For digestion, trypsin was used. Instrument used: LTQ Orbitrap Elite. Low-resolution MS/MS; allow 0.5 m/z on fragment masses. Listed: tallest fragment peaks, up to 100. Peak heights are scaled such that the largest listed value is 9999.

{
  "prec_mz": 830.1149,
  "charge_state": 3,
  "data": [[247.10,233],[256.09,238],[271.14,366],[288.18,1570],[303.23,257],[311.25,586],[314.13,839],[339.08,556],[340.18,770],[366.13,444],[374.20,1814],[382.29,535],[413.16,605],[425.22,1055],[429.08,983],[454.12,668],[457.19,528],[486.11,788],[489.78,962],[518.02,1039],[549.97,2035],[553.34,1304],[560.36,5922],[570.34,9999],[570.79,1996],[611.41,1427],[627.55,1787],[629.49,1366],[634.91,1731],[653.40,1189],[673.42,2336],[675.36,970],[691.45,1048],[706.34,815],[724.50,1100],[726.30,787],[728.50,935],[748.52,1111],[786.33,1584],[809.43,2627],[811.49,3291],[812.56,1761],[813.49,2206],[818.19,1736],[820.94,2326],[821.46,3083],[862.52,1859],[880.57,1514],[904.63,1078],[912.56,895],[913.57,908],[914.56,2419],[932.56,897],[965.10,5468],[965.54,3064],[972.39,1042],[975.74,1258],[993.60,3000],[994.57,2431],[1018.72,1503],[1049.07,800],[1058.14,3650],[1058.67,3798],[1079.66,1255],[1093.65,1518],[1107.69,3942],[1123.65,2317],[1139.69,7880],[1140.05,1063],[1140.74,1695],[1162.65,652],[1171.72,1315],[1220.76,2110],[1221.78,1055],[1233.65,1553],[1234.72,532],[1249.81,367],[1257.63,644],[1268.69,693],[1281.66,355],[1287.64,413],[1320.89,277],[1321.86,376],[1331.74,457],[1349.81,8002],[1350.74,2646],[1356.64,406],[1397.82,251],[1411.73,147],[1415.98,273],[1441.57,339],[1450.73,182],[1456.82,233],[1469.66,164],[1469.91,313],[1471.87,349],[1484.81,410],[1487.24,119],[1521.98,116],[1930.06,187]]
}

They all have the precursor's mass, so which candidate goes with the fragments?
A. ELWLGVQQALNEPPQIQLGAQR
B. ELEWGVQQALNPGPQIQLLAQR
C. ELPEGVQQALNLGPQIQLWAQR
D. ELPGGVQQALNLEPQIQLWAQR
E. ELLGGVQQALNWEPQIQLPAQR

D, i.e. ELPGGVQQALNLEPQIQLWAQR.

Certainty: 99%
What each peak is: 570.34: y9++, 1349.81: b13+, 1139.69: y9+, 560.36: y4+, 965.10: b18++, 1107.69: b11+, 1058.14: b19++, 993.60: b10+, 1350.74: b13+ isotope, 809.43: b8+, 914.56: y7+, 673.42: y5+, 1123.65: y20++, 1220.76: b12+, 862.52: b9-H2O+, 374.20: y3+, 634.91: y10++, 1093.65: b20++, 880.57: b9+, 553.34: b6+, 653.40: a7+, 748.52: y12++, 904.63: y15++, 1221.78: b12+ isotope, 691.45: y11++, 675.36: b13++, 1049.07: b19-H2O++, 340.18: b3+, 1268.69: y10+, 1331.74: b13-H2O+, 303.23: y2+